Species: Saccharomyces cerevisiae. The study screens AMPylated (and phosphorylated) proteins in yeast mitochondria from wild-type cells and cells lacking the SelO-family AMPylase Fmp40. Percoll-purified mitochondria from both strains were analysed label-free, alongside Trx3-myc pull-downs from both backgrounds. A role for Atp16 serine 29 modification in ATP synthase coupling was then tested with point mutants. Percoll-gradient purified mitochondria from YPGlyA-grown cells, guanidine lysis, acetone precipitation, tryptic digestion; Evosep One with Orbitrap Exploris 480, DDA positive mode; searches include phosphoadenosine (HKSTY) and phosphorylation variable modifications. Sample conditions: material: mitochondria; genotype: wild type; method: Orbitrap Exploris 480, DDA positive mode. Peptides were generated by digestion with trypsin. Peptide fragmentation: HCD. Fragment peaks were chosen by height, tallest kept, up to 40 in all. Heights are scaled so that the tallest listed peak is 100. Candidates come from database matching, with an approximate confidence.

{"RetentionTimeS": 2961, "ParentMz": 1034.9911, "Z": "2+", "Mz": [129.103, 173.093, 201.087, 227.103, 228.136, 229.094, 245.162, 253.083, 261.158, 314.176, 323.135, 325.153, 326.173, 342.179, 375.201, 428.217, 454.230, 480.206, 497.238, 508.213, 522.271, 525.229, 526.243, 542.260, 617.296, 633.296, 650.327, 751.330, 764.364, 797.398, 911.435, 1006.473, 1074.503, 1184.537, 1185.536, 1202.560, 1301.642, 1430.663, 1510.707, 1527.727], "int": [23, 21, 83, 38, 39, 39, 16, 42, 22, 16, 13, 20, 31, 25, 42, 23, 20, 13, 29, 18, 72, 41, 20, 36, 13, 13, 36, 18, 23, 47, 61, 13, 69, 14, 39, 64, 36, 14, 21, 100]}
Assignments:
- y2, 261.158
- y3, 375.201
- y4, 522.271
- y5, 650.327
- y6, 797.398
- y7, 911.435
- y8, 1074.503
- y9, 1202.560
- y10, 1301.642
- y11, 1430.663
- y12, 1527.727
- y12++, 764.364
- b2, 201.087
- b3, 314.176
- b4, 428.217
- b5, 542.260
- y1-H2O, 129.103
- y5-NH3, 633.296
- y9-NH3, 1185.536
- y12-NH3, 1510.707
- b5-NH3, 525.229
- b7-NH3, 751.330
- a2, 173.093
- int(PE), 227.103
- int(IN), 228.136
- int(NN), 229.094
- int(PEV), 326.173
- int(INN), 342.179
- int(PEVQ), 454.230
- int(PEVQY), 617.296
Top hit: AEINNPEVQYNFQFNNK
Reliability: almost certain
Elemental formula: C92H133N25O30 | Calculated mass: 2067.9650 Da | Precursor error: +1.3 ppm | Bond coverage: 14 of 16 | Taxon: Saccharomyces cerevisiae | Measured neutral mass: 2067.968 Da | Order taken from the database: A1-E2, N16-K17